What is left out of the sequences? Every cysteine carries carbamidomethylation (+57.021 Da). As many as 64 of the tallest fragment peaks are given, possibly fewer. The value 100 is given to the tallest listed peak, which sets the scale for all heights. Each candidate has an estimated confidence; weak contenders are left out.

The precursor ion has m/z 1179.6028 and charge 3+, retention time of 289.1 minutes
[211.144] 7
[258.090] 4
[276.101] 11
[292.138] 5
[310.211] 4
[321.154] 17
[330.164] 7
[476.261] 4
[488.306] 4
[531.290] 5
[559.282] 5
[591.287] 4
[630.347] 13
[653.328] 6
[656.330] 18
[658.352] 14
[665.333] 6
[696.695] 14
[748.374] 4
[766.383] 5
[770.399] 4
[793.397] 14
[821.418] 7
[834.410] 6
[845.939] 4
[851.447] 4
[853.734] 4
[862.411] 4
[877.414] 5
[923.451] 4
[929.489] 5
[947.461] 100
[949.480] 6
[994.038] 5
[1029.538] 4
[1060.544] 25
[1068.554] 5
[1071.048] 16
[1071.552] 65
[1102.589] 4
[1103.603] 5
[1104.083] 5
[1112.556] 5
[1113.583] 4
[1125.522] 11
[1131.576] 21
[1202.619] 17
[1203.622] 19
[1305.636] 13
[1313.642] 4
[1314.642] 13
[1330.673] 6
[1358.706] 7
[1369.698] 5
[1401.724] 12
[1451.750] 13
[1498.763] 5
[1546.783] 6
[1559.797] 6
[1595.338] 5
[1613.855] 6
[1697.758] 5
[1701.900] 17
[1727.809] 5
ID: AGGYPLVYPGHPLQ(deam)PAALSSSAAQAALPGHPLYTY
Match probability: 90%
Alternative assignments: n/a
PTMs: deamidation on Q14 | Mass error: +2.5 ppm | Explained intensity: 49% | Cleavages seen: 15 of 34 | Protein's organism: Homo sapiens | Observed mass: 3535.787 Da
What each peak is:
656.330 y5
793.397 y6 +H
947.461 y8 +PG
1060.544 y9 +L
1131.576 y10 +A
1202.619 y11 +A
1330.673 y12 +Q
1401.724 y13 +A
1559.797 y15 +SA
1358.706 y27++
559.282 b6
658.352 b7 +V
821.418 b8 +Y
1112.556 b11 +PGH
1451.750 b14 +PLQ(deam)
845.939 b17++ +PAA
1068.554 b22++
1203.622 b25++ +AQA
1113.583 y10-H2O
1313.642 y12-NH3
766.383 b15-NH3++
211.144 internal-PL
310.211 internal-PLV

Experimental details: The biological source of the sample is Homo sapiens. Recorded for this sample: material: cell lysate tryptic digest; method: 1D RP UHPLC-MS/MS, 480 min gradient. Frag. method: HCD.